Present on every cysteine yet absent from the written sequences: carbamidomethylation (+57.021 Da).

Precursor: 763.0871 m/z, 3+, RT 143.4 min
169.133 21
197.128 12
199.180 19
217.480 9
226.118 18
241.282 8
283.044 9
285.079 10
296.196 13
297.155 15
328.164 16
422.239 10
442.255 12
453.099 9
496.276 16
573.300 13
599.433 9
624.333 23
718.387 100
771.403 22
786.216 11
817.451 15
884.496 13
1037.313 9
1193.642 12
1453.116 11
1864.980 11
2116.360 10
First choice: ILPVVEAQFPFTQVPQAFQK
Confidence: strong, 90%
Not ruled out: none close
Modified residues: none
Chemical formula: C110H167N25O28
Precursor mass error: -0.8 ppm
Explained intensity: 54%
From protein: NAD(P)H oxidoreductase RTN4IP1, mitochondrial (LOC115573975, A0A671WCM4)
Location: 372-391
Peak assignments: 718.387 [y(6)], 624.333 [int PVVEAQ], 199.180 [a(2)], 496.276 [int PVVEA], 297.155 [int PQA], 817.451 [y(7)], 573.300 [int PFTQV], 296.196 [int PVV], 1193.642 [y(10)], 1864.980 [y(16)], 422.239 [y(3)]

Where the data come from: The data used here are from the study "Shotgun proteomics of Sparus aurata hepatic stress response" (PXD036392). Organism: Sparus aurata. The sample: material: liver; trial: net handling; time: 45 days. Proteolysis was carried out with trypsin. Which instrument? Q Exactive.